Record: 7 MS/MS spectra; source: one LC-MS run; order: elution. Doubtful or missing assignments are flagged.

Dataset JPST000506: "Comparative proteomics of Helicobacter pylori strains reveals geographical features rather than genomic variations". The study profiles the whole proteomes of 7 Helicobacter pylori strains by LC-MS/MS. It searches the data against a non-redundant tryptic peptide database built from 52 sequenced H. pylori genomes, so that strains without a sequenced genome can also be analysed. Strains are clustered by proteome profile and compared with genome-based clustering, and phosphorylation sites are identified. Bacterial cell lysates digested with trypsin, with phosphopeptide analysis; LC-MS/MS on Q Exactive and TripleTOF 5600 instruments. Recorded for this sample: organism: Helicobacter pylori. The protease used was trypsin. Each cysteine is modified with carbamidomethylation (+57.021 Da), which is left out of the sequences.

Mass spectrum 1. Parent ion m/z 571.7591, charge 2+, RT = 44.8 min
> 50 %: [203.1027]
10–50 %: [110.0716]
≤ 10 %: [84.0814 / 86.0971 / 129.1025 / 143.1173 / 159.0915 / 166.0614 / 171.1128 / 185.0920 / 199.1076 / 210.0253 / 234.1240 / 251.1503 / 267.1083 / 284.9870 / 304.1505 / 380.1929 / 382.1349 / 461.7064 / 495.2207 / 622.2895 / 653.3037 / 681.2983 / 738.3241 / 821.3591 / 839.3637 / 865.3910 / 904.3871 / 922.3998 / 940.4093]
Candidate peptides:
1. IHEDWGTTPS | very strong
Precursor mass error: -0.3 ppm; Share of listed intensity explained: 89%; Backbone bonds with an ion: 7 of 9; Protein match: Urease subunit beta (ureB, P69996); Position in protein: 220-229; Termini: one end was not made by the enzyme
Peaks accounted for: y2 203.1027 | y3 304.1505 | b2 251.1503 | b3 380.1929 | b4 495.2207 | b5 681.2983 | b6 738.3241 | b7 839.3637 | b8 940.4093 | y2-H2O 185.0920 | b7-H2O 821.3591 | b8-H2O 922.3998 | b8-H2O++ 461.7064 | a5 653.3037 | TP-CO internal 171.1128 | TP internal 199.1076 | HE internal 267.1083 | HED internal 382.1349 | imm. L/I 86.0971 | imm. H 110.0716 | imm. W 159.0915

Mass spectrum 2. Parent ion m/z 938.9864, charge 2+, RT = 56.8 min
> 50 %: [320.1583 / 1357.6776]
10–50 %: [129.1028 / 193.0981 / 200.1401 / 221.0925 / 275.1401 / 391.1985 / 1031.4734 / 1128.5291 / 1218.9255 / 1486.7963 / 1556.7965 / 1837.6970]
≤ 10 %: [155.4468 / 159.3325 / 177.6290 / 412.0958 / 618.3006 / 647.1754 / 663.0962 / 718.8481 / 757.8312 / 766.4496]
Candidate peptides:
1. GYVAKPGGEHDAGLTYIK isolated at M+1 | weak
Peaks accounted for: y13 1357.6776 | y15 1556.7965 | b2 221.0925 | b3 320.1583 | b4 391.1985 | y1-H2O 129.1028 | b15-NH3++ 718.8481 | a2 193.0981 | AK internal 200.1401

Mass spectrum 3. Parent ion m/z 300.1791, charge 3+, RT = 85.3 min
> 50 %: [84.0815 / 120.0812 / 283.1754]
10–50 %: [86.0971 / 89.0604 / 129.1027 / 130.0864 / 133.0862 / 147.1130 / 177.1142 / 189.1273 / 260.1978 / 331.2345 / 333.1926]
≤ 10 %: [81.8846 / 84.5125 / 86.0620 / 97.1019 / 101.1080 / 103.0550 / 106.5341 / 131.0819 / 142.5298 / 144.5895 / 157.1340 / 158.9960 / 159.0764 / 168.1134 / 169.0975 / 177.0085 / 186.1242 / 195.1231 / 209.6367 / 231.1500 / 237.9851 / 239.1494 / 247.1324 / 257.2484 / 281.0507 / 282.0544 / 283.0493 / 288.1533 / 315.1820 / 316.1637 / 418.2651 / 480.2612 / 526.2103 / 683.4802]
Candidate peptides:
1. KGFFSALK isolated at M+1 | very strong
Share of listed intensity explained: 59%; Backbone bonds with an ion: 6 of 7; Protein match: Septum site-determining protein MinD (minD, A0A1Q2SAM4); Position in protein: 257-264
Peaks accounted for: y1 147.1130 | y2 260.1978 | y3 331.2345 | y4 418.2651 | y4++ 209.6367 | b2 186.1242 | b3 333.1926 | b4 480.2612 | y1-H2O 129.1027 | y1-NH3 130.0864 | b2-H2O 168.1134 | b2-NH3 169.0975 | b3-H2O 315.1820 | b3-NH3 316.1637 | a1 101.1080 | SA-CO internal 131.0819 | SA internal 159.0764 | imm. K-NH3 84.0815 | imm. L/I 86.0971 | imm. F 120.0812

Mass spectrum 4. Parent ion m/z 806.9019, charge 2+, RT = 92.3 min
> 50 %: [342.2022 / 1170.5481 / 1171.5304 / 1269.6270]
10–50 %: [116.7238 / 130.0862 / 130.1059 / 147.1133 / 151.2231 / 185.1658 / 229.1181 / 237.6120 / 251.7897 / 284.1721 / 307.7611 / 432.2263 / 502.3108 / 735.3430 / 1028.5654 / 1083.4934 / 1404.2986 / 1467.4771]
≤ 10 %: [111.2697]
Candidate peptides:
1. LDIVSSFNAHNEHK isolated at M+2 | very strong
Share of listed intensity explained: 35%; Backbone bonds with an ion: 6 of 13
Peaks accounted for: y1 147.1133 | y2 284.1721 | y6 735.3430 | y9 1083.4934 | b2 229.1181 | b3 342.2022 | y1-NH3 130.0862

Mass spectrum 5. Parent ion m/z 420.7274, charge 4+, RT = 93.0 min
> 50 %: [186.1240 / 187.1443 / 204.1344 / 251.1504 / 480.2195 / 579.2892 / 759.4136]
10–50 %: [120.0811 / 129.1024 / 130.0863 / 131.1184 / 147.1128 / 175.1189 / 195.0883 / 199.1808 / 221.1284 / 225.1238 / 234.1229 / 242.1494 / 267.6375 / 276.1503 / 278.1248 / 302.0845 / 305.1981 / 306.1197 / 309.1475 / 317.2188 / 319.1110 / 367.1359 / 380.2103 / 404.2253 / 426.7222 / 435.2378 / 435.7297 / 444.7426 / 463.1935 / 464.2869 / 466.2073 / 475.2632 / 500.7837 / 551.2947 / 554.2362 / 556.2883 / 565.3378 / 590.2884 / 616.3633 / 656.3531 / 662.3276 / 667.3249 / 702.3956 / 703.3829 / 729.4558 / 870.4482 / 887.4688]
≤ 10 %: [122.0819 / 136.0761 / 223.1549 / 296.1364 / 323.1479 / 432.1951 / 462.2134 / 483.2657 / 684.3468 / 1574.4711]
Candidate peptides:
1. LHNN[Deamidated]VTLQGHTFIGK | moderate
2. LHN[Deamidated]NVTLQGHTFIGK | very weak
Protein match: Acyl-[acyl-carrier-protein]--UDP-N-acetylglucosamine O-acyltransferase (lpxA, Q9ZJL7); Position in protein: 40-54
Peaks accounted for, assuming the first: y1 147.1128 | y2 204.1344 | y3 317.2188 | y4 464.2869 | y5 565.3378 | y6 702.3956 | y7 759.4136 | y7++ 380.2103 | y8 887.4688 | y9++ 500.7837 | b2 251.1504 | b4 480.2195 | b5 579.2892 | y1-H2O 129.1024 | y1-NH3 130.0863 | y2-H2O 186.1240 | y8-NH3 870.4482 | y8-H2O++ 435.2378 | y8-NH3++ 435.7297 | b4-H2O 462.2134 | b4-NH3 463.1935 | b6-H2O 662.3276 | a2 223.1549 | a5 551.2947 | GH internal 195.0883 | LQ internal 242.1494 | GHT-H2O internal 278.1248 | GHT internal 296.1364 | QGH internal 323.1479 | HNN[Deamidated] internal 367.1359 | HNN[Deamidated]V internal 466.2073 | imm. F 120.0811

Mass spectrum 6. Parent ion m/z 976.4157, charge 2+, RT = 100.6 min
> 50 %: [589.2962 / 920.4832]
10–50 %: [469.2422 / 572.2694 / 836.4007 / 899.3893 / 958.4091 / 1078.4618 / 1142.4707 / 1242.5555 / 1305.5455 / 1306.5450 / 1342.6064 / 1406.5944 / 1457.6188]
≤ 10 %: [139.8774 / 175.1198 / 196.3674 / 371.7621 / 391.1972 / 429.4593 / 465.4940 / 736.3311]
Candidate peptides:
1. LGENMTYNEYM[Oxidation]PTTDR isolated at M+1 | very strong
Share of listed intensity explained: 50%; Backbone bonds with an ion: 7 of 15; Protein match: NADH-quinone oxidoreductase subunit D (nuoD, O25853); Position in protein: 67-82
Peaks accounted for: y1 175.1198 | y3 391.1972 | y5 589.2962 | y6 736.3311 | y7 899.3893 | y10 1305.5455 | y11 1406.5944 | y5-NH3 572.2694 | y10 isotope 1306.5450

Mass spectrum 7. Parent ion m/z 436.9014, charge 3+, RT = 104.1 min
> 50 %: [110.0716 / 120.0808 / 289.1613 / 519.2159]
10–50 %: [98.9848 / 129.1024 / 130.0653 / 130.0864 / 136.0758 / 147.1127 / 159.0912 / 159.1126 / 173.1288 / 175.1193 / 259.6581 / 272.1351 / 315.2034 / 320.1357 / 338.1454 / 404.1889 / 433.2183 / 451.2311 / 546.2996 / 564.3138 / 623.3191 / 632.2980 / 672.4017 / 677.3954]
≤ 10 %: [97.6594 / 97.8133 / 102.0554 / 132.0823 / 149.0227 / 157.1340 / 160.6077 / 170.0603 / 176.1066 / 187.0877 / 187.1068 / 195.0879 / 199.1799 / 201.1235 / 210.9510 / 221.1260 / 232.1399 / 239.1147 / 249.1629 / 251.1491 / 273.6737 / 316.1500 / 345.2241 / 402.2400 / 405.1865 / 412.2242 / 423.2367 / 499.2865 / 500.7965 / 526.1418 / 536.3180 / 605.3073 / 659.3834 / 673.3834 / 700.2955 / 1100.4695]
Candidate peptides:
1. EAHIILLDN[Deamidated]NR | very strong
Precursor mass error: -0.8 ppm; Share of listed intensity explained: 55%; Backbone bonds with an ion: 8 of 10
Peaks accounted for: y1 175.1193 | y2 289.1613 | y3 404.1889 | y4 519.2159 | y5 632.2980 | b3 338.1454 | b4 451.2311 | b5 564.3138 | b6 677.3954 | y2-NH3 272.1351 | b3-H2O 320.1357 | b4-H2O 433.2183 | b5-H2O 546.2996 | b6-H2O 659.3834 | a1 102.0554 | a4 423.2367 | a5 536.3180 | HI internal 251.1491 | imm. H 110.0716